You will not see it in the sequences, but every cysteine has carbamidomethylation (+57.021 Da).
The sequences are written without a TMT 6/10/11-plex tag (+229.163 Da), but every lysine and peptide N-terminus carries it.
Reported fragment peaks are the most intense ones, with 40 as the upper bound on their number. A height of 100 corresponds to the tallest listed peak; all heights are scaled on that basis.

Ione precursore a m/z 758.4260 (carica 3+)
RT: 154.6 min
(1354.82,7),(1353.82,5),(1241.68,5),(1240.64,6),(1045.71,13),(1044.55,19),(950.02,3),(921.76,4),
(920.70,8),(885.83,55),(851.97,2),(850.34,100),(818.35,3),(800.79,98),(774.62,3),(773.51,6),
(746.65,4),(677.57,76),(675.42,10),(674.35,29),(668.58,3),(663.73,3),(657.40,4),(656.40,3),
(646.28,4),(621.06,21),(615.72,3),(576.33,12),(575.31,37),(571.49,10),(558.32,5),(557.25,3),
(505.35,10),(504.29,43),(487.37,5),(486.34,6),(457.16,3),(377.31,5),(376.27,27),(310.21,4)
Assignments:
- y1 +K, 376.27
- y2 +Q, 504.29
- y3 +A, 575.31
- y4 +V, 674.35
- y5 +V, 773.51
- y6 +F, 920.70
- y9++ +PVI, 615.72
- b4, 646.28
- b8, 1044.55
- b9++ +P, 571.49
- b10 +V, 1240.64
- b10++, 621.06
- b11 +I, 1353.82
- b11++, 677.57
- b13++ +FV, 800.79
- b14++ +V, 850.34
- b15++ +A, 885.83
- y2-H2O, 486.34
- y4-H2O, 656.40
- y4-NH3, 657.40
- b11-H2O++, 668.58
- y1 iso1, 377.31
- y3 iso1, 576.33
- y4 iso1, 675.42
- y5 iso1, 774.62
- y6 iso1, 921.76
- b8 iso1, 1045.71
- b10 iso1, 1241.68
Proposed sequence: DMGIDPADPVIFVVAQK
Confidence: secure
Molecular formula: C98[13C]8H171N21[15N]2O29S; Precursor error: +0.8 ppm; Share of listed intensity explained: 92%; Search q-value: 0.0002; Protein match: Defective in cullin neddylation protein (PAPYR_403, A0ABQ8UZF0); Residues: 119-135; Measured neutral mass: 2272.256 Da

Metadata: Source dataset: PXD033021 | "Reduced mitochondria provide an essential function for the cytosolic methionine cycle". Sample species: Paratrimastix pyriformis. Recorded for this sample: material: cells; tmt channels: differential centrifugation subcellular fractions (LOPIT). Protein cleavage by trypsin. Instrument: Orbitrap Fusion; fragmentation: CID. Fragment tolerance: 0.5 m/z.